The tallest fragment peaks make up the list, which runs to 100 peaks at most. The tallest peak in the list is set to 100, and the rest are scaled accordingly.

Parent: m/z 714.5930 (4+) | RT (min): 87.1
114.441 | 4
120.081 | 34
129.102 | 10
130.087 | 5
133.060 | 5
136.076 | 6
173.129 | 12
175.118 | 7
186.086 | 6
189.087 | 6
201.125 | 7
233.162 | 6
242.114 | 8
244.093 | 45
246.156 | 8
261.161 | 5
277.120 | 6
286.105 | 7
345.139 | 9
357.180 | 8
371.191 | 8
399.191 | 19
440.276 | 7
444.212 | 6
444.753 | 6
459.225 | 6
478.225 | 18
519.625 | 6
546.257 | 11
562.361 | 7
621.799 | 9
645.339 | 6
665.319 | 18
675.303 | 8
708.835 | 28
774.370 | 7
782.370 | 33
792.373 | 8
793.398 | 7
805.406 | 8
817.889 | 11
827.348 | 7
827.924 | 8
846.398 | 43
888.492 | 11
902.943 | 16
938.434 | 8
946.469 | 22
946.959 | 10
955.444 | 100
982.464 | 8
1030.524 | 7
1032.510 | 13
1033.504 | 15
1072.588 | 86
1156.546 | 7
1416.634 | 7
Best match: ESSLFEVTASLGAFSSSTVPC[Carbamidomethyl]EEHRK - probable
Modifications: carbamidomethylation on C21
Calculated monoisotopic mass: 2854.3443 Da
Cleavages seen: 11 of 25
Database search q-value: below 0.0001
What each peak is: y(3)+ +HRK = 440.276, y(7)+ = 955.444, y(7)++ = 478.225, y(10)++ +STV = 621.799, y(11)++ +S = 665.319, y(12)++ +S = 708.835, y(13)++ +F = 782.370, y(14)++ +A = 817.889, y(15)++ +G = 846.398, y(16)++ +L = 902.943, y(17)++ +S = 946.469, y(19)++ +TA = 1032.510, b(7)+ = 792.373, y(1)-H2O+ = 129.102, y(1)-NH3+ = 130.087, y(7)-NH3+ = 938.434, b(3)-H2O+ = 286.105, b(4)-H2O+ = 399.191, b(5)-H2O+ = 546.257, b(6)-H2O+ = 675.303, b(7)-H2O+ = 774.370, b(10)-H2O+ = 1033.504, a(2)+ = 189.087, internal SL-CO = 173.129, internal SL = 201.125, internal LF = 261.161, internal FE = 277.120, imm(F) = 120.081

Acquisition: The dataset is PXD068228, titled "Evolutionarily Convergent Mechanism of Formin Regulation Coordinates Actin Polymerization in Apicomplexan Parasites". Taxonomy: Toxoplasma gondii ME49. Sample conditions: strain: ME49; extract: in-gel tryptic digest. enzyme=trypsin. Which instrument? Orbitrap Eclipse.